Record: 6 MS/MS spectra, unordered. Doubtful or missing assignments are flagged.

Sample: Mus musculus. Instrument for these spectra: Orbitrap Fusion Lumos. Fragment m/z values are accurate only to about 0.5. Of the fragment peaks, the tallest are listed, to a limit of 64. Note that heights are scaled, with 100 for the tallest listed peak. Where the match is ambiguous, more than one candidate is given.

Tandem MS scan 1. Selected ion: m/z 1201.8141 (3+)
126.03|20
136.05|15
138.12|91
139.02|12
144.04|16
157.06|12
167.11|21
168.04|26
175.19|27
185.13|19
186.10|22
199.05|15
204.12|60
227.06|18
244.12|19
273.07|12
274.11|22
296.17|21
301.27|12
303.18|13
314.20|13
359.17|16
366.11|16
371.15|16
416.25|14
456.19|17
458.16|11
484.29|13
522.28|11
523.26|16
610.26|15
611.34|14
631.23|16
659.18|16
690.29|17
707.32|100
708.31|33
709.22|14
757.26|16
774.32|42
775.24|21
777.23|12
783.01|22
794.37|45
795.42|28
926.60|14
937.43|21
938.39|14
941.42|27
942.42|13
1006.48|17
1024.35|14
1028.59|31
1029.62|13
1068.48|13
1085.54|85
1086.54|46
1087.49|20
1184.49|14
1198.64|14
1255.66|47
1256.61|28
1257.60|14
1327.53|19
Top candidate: NEDYHDYSSTDVSPEES(+79.97)PSEGLGSFSPGSYQR
Confidence: low, 50%
Not ruled out: NEDYHDYSSTDVS(+79.97)PEESPSEGLGSFSPGSYQR - very low, 35%; NEDYHDYSSTDVSPEESPS(+79.97)EGLGSFSPGSYQR - very low, 10%
What each peak is under the best match:
mz,ion
136.05,imm(Y)
175.19,y1
244.12,b2
303.18,y2
359.17,b3
522.28,b4
610.26,y5
659.18,b5
707.32,y6
708.31,y6 13C
757.26,b6-NH3 or b13++
774.32,b6
775.24,b6 13C
794.37,y7
795.42,y7 13C
937.43,b7
938.39,b7 13C
941.42,y8
942.42,y8 13C
1006.48,b8-H2O
1024.35,b8
1028.59,y9
1029.62,y9 13C
1068.48,y10-NH3
1085.54,y10
1086.54,y10 13C
1184.49,a10
1198.64,y11
1255.66,y12
1256.61,y12 13C
1327.53,b11

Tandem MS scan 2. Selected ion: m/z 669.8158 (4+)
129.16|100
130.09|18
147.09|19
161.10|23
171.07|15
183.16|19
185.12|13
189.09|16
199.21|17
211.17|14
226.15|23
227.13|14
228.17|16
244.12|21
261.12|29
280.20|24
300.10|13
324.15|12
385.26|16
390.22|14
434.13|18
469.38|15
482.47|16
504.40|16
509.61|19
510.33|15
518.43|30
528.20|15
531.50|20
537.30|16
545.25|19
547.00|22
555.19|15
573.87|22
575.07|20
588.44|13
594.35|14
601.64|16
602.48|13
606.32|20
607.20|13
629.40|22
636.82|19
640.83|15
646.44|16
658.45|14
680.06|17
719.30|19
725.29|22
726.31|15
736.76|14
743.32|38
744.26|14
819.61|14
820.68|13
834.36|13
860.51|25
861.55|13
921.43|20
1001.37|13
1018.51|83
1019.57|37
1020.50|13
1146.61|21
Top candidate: TSSDHTNPTS(+79.97)PLLVKPSDLSEENK
Confidence: high, 90%
Not ruled out: TSSDHTNPT(+79.97)SPLLVKPSDLSEENK - very low, 5%
PTMs: phosphorylation on S10; Explained intensity: 47%
What each peak is under the best match:
mz,ion
129.16,y1-H2O
147.09,y1
161.10,a2
171.07,b2-H2O
189.09,b2
244.12,y2-NH3
261.12,y2
390.22,y3
528.20,b5
606.32,y5
629.40,b6
680.06,y12++
719.30,y6
725.29,b7-H2O
736.76,y13++
743.32,b7
744.26,b7 13C
819.61,y15-H3PO4++
834.36,y7
921.43,y8
1018.51,y9
1019.57,y9 13C
1146.61,y10

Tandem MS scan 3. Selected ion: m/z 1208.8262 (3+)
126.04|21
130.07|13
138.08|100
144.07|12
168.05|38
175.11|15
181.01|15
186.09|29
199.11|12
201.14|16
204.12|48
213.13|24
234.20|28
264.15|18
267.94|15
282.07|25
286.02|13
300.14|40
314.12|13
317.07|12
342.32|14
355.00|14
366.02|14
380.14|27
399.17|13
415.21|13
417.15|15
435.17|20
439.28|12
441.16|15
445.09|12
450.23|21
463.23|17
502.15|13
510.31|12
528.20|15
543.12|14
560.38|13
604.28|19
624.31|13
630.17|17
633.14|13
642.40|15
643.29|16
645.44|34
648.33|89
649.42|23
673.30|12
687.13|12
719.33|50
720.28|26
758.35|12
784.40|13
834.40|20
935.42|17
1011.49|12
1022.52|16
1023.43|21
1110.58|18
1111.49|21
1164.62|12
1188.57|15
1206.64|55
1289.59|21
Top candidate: no confident match

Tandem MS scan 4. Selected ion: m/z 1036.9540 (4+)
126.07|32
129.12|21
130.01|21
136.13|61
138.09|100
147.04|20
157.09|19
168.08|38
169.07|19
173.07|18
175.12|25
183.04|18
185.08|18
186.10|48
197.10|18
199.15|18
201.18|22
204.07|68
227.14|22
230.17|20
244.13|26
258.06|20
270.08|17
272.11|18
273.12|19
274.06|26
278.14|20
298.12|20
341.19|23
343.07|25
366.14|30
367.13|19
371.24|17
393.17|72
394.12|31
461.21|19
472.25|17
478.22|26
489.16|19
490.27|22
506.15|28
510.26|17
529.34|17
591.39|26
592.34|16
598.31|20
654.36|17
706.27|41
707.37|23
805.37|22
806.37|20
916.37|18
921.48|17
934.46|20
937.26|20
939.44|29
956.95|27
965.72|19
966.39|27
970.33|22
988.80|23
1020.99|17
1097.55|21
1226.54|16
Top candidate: no confident match

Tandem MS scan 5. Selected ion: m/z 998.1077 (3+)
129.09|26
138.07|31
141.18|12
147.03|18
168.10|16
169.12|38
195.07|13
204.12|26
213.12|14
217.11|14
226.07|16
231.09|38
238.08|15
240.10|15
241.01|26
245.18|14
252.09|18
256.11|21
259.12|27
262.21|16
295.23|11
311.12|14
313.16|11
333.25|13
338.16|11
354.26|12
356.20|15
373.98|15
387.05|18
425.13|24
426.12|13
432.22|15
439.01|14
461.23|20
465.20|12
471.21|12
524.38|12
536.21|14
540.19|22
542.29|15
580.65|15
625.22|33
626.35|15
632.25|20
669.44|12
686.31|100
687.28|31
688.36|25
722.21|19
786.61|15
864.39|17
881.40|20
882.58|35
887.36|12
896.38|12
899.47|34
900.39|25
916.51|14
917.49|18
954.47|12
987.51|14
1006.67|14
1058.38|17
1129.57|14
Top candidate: EEPASGSAAT(+79.97)PAAAEKDEAAAATEPGAGAADK
Confidence: low, 55%
Not ruled out: EEPASGS(+79.97)AATPAAAEKDEAAAATEPGAGAADK - very low, 20%; EEPAS(+79.97)GSAATPAAAEKDEAAAATEPGAGAADK - very low, 20%
What each peak is under the best match:
mz,ion
129.09,y1-H2O
147.03,y1
231.09,a2
241.01,b2-H2O
245.18,y2-NH3
259.12,b2
262.21,y2
295.23,y7++
333.25,y3
338.16,b3-H2O
356.20,b3
461.23,y5
686.31,y8
687.28,y8 13C
899.47,y10-NH3
900.39,y10-NH3 13C
916.51,y10
954.47,b21-H3PO4++
987.51,y11
1006.67,y22++
1058.38,y12
1129.57,y13

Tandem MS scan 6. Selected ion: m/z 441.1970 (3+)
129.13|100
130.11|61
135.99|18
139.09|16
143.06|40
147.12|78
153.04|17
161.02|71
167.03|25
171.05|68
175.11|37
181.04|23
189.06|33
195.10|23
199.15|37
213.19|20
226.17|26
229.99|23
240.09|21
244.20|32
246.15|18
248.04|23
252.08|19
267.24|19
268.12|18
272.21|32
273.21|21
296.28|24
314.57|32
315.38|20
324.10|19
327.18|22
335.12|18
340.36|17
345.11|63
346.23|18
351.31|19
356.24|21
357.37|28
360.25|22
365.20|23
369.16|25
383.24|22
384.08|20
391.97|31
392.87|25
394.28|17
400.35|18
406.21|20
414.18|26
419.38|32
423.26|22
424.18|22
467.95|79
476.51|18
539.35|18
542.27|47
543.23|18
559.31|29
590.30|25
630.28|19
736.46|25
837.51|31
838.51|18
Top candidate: TSTPTGHGAS(+79.97)PTK
Confidence: moderate, 75%
Not ruled out: TST(+79.97)PTGHGASPTK - very low, 10%; TSTPT(+79.97)GHGASPTK - very low, 5%
What each peak is under the best match:
mz,ion
129.13,y1-H2O
147.12,y1
161.02,a2
171.05,b2-H2O
189.06,b2
248.04,y2
327.18,y3-H2O
340.36,y7-H3PO4++
345.11,y3
369.16,b4-H2O or y8-H3PO4++
414.18,y4-H3PO4
419.38,y9-H3PO4++
467.95,y10-H3PO4++ or y9++
539.35,b12-H3PO4++